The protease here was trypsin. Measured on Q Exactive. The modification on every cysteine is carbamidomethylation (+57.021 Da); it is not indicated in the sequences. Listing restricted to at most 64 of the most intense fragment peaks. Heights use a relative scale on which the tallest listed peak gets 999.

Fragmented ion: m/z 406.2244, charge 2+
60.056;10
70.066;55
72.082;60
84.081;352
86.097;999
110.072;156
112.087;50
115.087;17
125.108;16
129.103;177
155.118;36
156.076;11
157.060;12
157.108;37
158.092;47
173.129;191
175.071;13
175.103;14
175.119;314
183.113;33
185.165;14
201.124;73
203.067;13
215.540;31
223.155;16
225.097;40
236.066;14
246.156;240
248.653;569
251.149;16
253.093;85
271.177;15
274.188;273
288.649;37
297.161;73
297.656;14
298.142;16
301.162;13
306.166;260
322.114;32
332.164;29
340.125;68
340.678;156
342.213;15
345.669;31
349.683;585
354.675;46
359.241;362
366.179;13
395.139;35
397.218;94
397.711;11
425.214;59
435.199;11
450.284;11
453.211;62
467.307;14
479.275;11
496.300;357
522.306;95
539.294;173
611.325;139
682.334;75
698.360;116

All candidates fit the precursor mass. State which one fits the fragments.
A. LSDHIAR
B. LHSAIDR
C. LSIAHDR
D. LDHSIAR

Choose A, LSDHIAR.

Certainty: near certain
Assigned peaks: 86.097 (imm. L/I); 110.072 (imm. H); 112.087 (imm. R-NH3); 157.108 (y1-H2O); 158.092 (y1-NH3); 173.129 (a2); 175.071 (internal SD-CO); 175.119 (y1); 183.113 (b2-H2O); 201.124 (b2); 203.067 (internal SD); 223.155 (internal HI-CO); 225.097 (internal DH-CO); 246.156 (y2); 248.653 (y4^2); 251.149 (internal HI); 253.093 (internal DH); 297.161 (y5-H2O^2); 297.656 (y5-NH3^2); 298.142 (b3-H2O); 306.166 (y5^2); 322.114 (internal SDH-H2O); 340.125 (internal SDH); 340.678 (y6-H2O^2); 342.213 (y3-NH3); 349.683 (y6^2); 359.241 (y3); 366.179 (internal DHI); 397.218 (prec-H2O^2); 397.711 (prec-NH3^2); 425.214 (a4); 435.199 (b4-H2O); 453.211 (b4); 479.275 (y4-NH3); 496.300 (y4); 611.325 (y5); 698.360 (y6)